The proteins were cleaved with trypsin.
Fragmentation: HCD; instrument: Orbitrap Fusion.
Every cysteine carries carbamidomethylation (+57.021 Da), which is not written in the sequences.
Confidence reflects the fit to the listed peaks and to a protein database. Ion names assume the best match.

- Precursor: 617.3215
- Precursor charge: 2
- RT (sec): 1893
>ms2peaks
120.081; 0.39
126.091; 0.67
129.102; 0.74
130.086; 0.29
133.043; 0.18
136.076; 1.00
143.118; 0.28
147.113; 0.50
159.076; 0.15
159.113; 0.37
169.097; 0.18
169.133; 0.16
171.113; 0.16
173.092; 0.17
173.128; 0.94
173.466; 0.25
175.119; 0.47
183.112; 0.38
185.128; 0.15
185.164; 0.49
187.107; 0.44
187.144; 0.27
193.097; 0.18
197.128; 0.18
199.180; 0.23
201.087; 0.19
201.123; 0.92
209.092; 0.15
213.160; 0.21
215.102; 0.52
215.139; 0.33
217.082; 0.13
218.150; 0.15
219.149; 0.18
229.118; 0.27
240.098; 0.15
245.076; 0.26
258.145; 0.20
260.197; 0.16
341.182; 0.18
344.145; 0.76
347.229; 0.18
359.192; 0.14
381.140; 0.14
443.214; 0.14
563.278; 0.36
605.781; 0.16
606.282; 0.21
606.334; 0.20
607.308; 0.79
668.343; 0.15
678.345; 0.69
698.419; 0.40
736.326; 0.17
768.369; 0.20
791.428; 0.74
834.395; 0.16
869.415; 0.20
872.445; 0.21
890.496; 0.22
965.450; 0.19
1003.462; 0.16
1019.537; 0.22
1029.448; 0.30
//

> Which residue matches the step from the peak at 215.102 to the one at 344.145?
The step is 129.043; glutamate (E) has residue mass 129.043 and matches it.

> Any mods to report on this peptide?
Nope.

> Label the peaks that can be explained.
- 129.10: y1-H2O
- 130.09: y1-NH3
- 136.08: immonium Y
- 147.11: y1
- 187.11: a2
- 215.10: b2
- 258.15: y2-H2O
- 344.15: b3
- 443.21: b4
- 607.31: y5
- 678.35: y6
- 791.43: y7
- 890.50: y8
- 1019.54: y9

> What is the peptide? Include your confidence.
VDEVLAPYAEK (very high)

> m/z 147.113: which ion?
The m/z 147.113 peak is y1, meaning the last residue (K), charge 1+.

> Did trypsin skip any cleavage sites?
It has none.

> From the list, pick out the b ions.
b2, b3 and b4.